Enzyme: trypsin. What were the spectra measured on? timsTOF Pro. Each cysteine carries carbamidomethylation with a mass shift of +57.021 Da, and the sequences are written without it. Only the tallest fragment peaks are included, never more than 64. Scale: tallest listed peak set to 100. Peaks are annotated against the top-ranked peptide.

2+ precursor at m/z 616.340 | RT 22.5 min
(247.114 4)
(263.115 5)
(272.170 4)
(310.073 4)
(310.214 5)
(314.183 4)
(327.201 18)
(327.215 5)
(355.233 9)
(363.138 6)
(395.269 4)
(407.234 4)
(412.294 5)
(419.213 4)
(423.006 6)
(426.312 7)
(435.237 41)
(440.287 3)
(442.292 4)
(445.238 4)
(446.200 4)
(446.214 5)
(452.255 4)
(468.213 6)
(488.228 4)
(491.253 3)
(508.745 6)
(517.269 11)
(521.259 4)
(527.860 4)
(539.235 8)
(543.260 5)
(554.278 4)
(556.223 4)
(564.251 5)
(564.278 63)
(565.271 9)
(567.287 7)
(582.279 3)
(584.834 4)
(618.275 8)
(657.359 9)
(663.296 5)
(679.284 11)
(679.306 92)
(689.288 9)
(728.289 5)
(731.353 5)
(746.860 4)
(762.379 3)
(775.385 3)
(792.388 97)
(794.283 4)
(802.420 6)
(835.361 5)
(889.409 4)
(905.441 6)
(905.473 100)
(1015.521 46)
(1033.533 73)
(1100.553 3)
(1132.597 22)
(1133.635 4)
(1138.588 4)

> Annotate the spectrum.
{"272.170": "y2 +PR", "435.237": "y3 +Y", "564.278": "y4 +E", "679.306": "y5 +D", "792.388": "y6 +L", "905.473": "y7 +L", "1033.533": "y8 +Q", "517.269": "y8++", "1132.597": "y9 +V", "327.201": "b3 +VVQ", "440.287": "b4 +L", "1015.521": "y8-H2O", "412.294": "a4", "355.233": "internal QLL"}

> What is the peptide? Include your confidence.
VVQLLDEYPR
Confidence: confident

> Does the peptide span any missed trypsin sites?
Missed cleavages: none.

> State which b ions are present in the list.
b3 and b4.

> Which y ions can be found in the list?
y2, y3, y4, y5, y6, y7, y8 and y9.

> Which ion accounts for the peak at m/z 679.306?
For m/z 679.306, the assignment is y5: the last 5 residues (DEYPR), charge 1+.